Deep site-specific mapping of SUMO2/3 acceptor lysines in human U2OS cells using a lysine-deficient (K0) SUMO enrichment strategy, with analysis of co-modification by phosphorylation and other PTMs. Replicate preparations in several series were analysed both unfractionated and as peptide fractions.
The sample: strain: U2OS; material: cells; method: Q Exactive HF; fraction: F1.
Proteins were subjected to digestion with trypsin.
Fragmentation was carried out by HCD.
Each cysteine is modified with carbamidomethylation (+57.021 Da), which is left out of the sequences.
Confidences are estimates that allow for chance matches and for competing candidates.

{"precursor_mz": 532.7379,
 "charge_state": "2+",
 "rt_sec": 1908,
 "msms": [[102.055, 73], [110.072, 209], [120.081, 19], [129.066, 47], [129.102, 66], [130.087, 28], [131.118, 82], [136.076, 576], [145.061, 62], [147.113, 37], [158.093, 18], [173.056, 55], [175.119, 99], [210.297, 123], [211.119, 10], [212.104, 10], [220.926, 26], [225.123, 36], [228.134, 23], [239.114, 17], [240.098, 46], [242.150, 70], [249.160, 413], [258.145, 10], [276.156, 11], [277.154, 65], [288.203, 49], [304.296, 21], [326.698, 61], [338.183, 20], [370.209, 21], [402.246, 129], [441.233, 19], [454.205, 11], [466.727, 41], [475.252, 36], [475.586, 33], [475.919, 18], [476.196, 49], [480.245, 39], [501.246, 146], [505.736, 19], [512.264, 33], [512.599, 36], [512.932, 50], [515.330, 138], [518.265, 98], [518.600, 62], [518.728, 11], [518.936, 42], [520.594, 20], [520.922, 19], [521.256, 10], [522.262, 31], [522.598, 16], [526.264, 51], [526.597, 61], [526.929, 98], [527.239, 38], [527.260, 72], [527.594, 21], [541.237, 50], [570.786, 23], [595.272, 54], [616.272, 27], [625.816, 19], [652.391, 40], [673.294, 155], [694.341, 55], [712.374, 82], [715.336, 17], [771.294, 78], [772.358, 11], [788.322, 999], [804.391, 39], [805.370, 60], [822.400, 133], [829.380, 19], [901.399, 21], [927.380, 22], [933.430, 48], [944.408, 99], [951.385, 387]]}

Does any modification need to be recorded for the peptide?
Yes. Present: deamidation on N3.

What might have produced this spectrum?
IYN(+0.98)GDYYR
ID confidence: near certain
Not ruled out: none in contention

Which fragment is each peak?
y6 (788.32) | immonium Y (136.08) | a2 (249.16) | y7 (951.39) | y5 (673.29) | y3 (501.25) | y1 (175.12) | y6-NH3 (771.29) | b2 (277.15) | int N(+0.98)G-CO (145.06) | int N(+0.98)G (173.06) | y7++ (476.20) | y4 (616.27) | y2 (338.18) | y1-NH3 (158.09)

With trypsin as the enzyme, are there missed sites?
The peptide contains none.

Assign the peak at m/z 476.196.
The peak at m/z 476.196 is the ion y7++, which here means the last 7 residues (YNGDYYR), charge 2+.